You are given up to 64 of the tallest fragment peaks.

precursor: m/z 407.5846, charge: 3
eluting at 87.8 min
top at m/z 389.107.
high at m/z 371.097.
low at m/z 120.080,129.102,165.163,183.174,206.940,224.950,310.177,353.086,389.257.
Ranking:
1) KFIIPNVVKY, 60%
What each peak is: 120.080 imm(F) | 310.177 y2 | 389.257 b3

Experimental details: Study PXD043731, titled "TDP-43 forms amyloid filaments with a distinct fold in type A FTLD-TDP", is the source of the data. The sample was taken from Homo sapiens. The digestion used chymotrypsin. Spectra from Orbitrap Eclipse, fragmentation method HCD.